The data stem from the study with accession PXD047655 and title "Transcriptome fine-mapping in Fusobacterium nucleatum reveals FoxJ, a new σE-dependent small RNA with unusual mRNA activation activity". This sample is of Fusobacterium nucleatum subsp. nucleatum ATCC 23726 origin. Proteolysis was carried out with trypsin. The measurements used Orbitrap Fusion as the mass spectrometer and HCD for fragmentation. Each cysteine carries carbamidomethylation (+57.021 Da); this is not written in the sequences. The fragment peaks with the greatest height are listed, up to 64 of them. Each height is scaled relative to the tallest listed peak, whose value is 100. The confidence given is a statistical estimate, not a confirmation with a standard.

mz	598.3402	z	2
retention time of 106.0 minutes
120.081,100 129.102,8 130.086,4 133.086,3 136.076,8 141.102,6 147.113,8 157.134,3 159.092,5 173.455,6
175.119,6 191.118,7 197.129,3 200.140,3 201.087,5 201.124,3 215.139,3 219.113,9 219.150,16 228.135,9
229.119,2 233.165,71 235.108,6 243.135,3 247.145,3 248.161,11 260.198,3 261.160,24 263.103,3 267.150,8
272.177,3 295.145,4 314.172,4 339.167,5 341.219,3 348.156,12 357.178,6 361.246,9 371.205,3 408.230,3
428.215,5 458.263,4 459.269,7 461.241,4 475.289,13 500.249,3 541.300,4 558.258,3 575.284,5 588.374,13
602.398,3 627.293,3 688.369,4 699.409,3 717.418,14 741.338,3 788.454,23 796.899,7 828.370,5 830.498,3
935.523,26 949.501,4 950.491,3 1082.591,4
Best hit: LFFAELNLTK (50%) / LFFAEINLTK (50%)
Peak identities for the first candidate:
120.081,100[imm. F] 129.102,8[y1-H2O] 130.086,4[y1-NH3] 133.086,3[?] 136.076,8[?] 141.102,6[?] 147.113,8[y1] 157.134,3[?] 159.092,5[?] 173.455,6[?]
175.119,6[?] 191.118,7[int. FA-CO] 197.129,3[int. LT-H2O] 200.140,3[int. LN-CO] 201.087,5[int. AE] 201.124,3[?] 215.139,3[int. LT] 219.113,9[int. FA] 219.150,16[?] 228.135,9[int. LN]
229.119,2[?] 233.165,71[a2] 235.108,6[?] 243.135,3[int. EL] 247.145,3[?] 248.161,11[y2] 260.198,3[?] 261.160,24[b2] 263.103,3[?] 267.150,8[int. FF-CO]
272.177,3[?] 295.145,4[int. FF] 314.172,4[int. AEL] 339.167,5[int. ELN-H2O] 341.219,3[int. LNL] 348.156,12[int. FAE] 357.178,6[int. ELN] 361.246,9[y3] 371.205,3[?] 408.230,3[b3]
428.215,5[int. AELN] 458.263,4[y4-NH3] 459.269,7[?] 461.241,4[int. FAEL] 475.289,13[y4] 500.249,3[?] 541.300,4[?] 558.258,3[?] 575.284,5[?] 588.374,13[y5]
602.398,3[?] 627.293,3[?] 688.369,4[?] 699.409,3[y6-H2O] 717.418,14[y6] 741.338,3[?] 788.454,23[y7] 796.899,7[?] 828.370,5[?] 830.498,3[?]
935.523,26[y8] 949.501,4[?] 950.491,3[?] 1082.591,4[y9]